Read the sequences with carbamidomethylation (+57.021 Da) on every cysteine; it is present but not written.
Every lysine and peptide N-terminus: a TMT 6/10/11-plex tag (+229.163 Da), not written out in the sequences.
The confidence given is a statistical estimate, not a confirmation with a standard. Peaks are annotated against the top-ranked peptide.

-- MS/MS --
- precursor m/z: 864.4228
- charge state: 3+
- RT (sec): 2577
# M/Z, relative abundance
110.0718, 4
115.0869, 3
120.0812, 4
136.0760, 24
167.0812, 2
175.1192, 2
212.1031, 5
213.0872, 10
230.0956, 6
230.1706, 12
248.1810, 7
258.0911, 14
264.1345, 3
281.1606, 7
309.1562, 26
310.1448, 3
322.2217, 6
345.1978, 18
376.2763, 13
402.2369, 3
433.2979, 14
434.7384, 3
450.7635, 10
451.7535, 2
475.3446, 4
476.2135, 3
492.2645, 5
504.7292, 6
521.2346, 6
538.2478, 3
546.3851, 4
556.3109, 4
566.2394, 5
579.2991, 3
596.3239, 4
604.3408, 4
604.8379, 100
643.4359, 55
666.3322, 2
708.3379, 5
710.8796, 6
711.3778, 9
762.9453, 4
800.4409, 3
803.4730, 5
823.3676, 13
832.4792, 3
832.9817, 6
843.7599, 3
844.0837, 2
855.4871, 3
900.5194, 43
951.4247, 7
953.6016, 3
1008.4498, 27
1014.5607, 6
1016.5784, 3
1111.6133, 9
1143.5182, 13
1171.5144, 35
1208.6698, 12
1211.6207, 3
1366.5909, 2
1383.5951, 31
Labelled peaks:
mz,ion
376.28,y1 +K
433.30,y2 +G
546.39,y3 +L
643.44,y4 +P
322.22,y4++
803.47,y5 +C
402.24,y5++
900.52,y6 +P
450.76,y6++
1014.56,y7 +N
1111.61,y8 +P
556.31,y8++
1208.67,y9 +P
604.84,y9++
710.88,y11++ +PD
345.20,b1 +D
492.26,b2 +F
579.30,b3 +S
708.34,b4 +E
823.37,b5 +D
951.42,b6 +Q
1008.45,b7 +G
1171.51,b8 +Y
1383.60,b10 +PD
596.32,y9-NH3++
1143.52,a8
212.10,int. PN
213.09,int. PD
230.10,int. PC-CO
258.09,int. PC
309.16,int. PPN
521.23,int. PDPPN
566.24,int. PPNPC
120.08,Imm-F
136.08,Imm-Y
230.17,intact tag
711.38,y11++ M+1
Possible identities:
1. DFSEDQGYPDPPNPCPLGK (99%)
Mods: only the fixed ones
Formula: C109[13C]8H173N25[15N]2O37S
Precursor error: +1.9 ppm
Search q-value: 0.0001
Observed mass: 2590.247 Da

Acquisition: The sample analysed here came from Rattus norvegicus. Sample conditions: material: adenohypophysis; multiplexed conditions: negative control and GnRH (gonadorelin) treated. Proteolytic enzyme: trypsin. Acquired on Q Exactive HF with HCD.